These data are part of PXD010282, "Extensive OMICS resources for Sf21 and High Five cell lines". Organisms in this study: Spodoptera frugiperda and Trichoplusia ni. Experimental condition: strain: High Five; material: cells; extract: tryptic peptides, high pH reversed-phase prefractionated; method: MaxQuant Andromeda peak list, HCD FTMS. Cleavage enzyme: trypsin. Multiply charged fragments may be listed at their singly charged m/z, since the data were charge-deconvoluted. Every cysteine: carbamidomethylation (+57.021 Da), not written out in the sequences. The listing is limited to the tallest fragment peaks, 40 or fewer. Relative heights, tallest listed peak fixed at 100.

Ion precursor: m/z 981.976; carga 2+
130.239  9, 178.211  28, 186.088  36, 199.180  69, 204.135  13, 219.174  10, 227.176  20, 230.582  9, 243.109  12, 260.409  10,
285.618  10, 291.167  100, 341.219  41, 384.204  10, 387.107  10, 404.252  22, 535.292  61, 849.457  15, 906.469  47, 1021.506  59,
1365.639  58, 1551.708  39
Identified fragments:
* 186.088 = int. NA
* 199.180 = a2+
* 204.135 = y2+
* 227.176 = b2+
* 243.109 = int. NAG
* 291.167 = y3+
* 341.219 = b3+
* 404.252 = y4+
* 535.292 = y5+
* 849.457 = y8+
* 906.469 = y9+
* 1021.506 = y10+
* 1365.639 = y14+
* 1551.708 = y16+
What it could be:
  LINAGEGGTEN[Deamidated]GNSIMISGK (very strong)
Modified residues: deamidation on N11
Formula: C80H135N23O32S
Theoretical neutral mass: 1961.9364 Da
Explained intensity: 86%
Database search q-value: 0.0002
Protein: Trafficking protein particle complex subunit 8 (LOC113496471, A0A7E5VT83)
Protein's organism: Trichoplusia ni
Order not fixed by the main ion series: G5-E6, G7-E10, N13-I15, G19-K20